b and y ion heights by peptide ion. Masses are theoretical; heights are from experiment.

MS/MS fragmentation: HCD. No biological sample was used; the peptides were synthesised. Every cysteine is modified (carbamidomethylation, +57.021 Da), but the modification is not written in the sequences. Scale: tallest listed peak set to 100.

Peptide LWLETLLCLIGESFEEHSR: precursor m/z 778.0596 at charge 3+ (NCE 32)
175.119 6 y1
262.151 6 y2
300.171 65 b2
399.210 11 y3
402.685 2 y6++
413.255 7 b3
446.201 2 y7++
528.253 10 y4
539.233 4 y9++
542.297 1 b4
595.775 4 y10++
643.345 4 b5
652.318 3 y11++
657.295 8 y5
732.333 8 y12++
756.429 5 b6
788.875 10 y13++
804.363 11 y6
845.417 5 y14++
869.513 1 b7
891.396 25 y7
895.941 10 y15++
960.462 10 y16++
1017.004 18 y17++
1020.438 13 y8
1029.544 3 b8
1077.460 100 y9
1110.044 3 y18++
1190.544 44 y10
1303.628 23 y11
1463.658 26 y12
1576.742 8 y13

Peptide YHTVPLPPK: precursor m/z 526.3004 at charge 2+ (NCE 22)
147.113 1 y1
244.166 12 y2
301.130 100 b2
341.218 46 y3
402.177 14 b3
404.721 5 b7++
444.769 40 y8++
501.246 14 b4
551.355 25 y5
598.298 1 b5
650.424 13 y6
711.382 23 b6
751.471 92 y7
808.435 5 b7

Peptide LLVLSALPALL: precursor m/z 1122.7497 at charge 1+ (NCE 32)
227.175 56 b2
245.186 21 y2
316.223 6 y3
326.244 76 b3
413.276 93 y4
439.328 15 b4
526.360 30 y5
597.397 100 y6
710.481 17 b7

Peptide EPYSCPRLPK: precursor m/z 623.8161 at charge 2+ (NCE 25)
147.113 4 y1
227.103 6 b2
244.166 57 y2
305.705 1 y5++
357.250 8 y3
385.721 3 y6++
390.166 3 b3
429.237 16 y7++
477.198 2 b4
510.768 46 y8++
513.351 6 y4
550.763 1 b9++
559.295 100 y9++
610.404 99 y5
637.229 6 b5
770.434 28 y6
857.466 37 y7
890.383 2 b7
1003.467 9 b8
1020.530 22 y8
1100.519 9 b9